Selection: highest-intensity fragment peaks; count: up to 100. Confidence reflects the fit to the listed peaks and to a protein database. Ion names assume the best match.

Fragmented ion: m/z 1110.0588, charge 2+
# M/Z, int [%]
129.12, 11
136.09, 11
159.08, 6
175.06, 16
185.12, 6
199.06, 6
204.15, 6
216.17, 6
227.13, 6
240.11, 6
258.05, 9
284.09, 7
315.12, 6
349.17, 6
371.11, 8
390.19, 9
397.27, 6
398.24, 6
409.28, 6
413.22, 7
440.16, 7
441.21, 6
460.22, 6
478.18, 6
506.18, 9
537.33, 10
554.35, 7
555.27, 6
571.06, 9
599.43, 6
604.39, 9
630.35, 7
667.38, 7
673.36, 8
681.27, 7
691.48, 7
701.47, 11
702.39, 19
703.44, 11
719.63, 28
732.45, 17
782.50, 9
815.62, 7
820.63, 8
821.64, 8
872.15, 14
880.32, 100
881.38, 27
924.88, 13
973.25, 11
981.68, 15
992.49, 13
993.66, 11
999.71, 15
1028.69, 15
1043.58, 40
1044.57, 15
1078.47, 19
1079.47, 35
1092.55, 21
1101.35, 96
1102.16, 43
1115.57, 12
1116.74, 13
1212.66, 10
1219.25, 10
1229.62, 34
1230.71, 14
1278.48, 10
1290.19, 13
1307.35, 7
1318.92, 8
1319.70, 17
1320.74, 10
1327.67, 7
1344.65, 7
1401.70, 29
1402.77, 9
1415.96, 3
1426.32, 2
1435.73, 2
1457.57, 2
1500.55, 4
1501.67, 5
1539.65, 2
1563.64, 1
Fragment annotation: 1101.35 (prec-18^2+); 1043.58 (y9); 1229.62 (y10); 1401.70 (y12); 702.39 (b6-17); 732.45 (y6); 175.06 (y1); 981.68 (y17^2+); 1044.57 (y9 iso1); 1230.71 (y10 iso1); 924.88 (y16^2+); 703.44 (b6-17 iso1); 701.47 (y12^2+); 1212.66 (y10-17); 604.39 (y5); 258.05 (b2); 390.19 (y3); 1402.77 (y12 iso1); 371.11 (b3); 691.48 (a6); 554.35 (b5-18); 440.16 (b4-18); 1327.67 (y11-17); 240.11 (b2-18); 159.08 (imm W)
Best match: QELSNFVGDWPVDKTISQR (confidence 0.99)
Mods: none
Formula: C98H151N27O32
Monoisotopic mass: 2218.1018 Da
Precursor error: +0.5 ppm
Matched intensity: 38%
Bond coverage: 9 of 18
Source protein: NEDD4-binding protein 2-like 2 (N4bp2, F8VQG7)
Taxon: Mus musculus
Neutral mass: 2218.103 Da
Order not fixed by the main ion series: Q1-E2, S4-V7, G8-D9, P11-D13, T15-I16, S17-Q18

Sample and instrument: The sample analysed here came from Mus musculus. Conditions of this sample: strain: TX1072 female embryonic stem cell line or derived clone; material: embryonic stem cell nuclear extract; extract: anti-FLAG immunoprecipitation, on-bead digest. Peptides were generated by digestion with trypsin. Instrument and fragmentation method: Orbitrap Fusion, HCD. Low-resolution MS/MS; allow 0.5 m/z on fragment masses.